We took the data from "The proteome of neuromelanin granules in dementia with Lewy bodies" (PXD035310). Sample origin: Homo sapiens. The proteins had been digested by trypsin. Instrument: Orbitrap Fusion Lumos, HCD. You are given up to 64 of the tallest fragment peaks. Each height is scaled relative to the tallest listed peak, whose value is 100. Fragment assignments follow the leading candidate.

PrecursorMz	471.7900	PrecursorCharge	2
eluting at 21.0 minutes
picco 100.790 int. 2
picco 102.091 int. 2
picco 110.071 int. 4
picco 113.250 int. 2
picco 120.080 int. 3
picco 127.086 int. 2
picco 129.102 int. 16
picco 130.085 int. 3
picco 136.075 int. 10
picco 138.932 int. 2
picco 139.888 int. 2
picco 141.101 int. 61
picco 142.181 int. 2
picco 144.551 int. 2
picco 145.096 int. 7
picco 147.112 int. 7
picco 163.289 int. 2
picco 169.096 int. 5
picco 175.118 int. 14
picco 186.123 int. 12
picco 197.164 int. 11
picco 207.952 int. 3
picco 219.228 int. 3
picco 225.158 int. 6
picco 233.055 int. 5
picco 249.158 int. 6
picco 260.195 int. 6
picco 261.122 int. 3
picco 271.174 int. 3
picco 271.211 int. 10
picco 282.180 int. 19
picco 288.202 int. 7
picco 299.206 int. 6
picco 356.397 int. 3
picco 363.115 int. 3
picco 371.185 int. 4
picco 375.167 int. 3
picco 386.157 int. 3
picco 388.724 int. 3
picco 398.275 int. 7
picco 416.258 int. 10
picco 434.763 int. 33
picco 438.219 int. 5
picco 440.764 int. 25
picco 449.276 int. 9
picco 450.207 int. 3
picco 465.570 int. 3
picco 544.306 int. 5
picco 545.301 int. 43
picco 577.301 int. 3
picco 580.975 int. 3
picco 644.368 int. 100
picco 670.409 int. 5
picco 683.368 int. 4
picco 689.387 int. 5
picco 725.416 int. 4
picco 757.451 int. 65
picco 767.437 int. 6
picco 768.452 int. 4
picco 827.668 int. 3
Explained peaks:
  175.118 y1
  288.202 y2
  416.258 y3
  545.301 y4
  644.368 y5
  757.451 y6
  186.123 b1
  299.206 b2
  398.275 b3
  768.452 b6
  271.174 y2-NH3
  282.180 b2-NH3
  271.211 a2
Peptide: [+57.0215]-KLVEQLR
Confidence: 70%
Other contenders: K[+57.0215]LVEQLR (20%)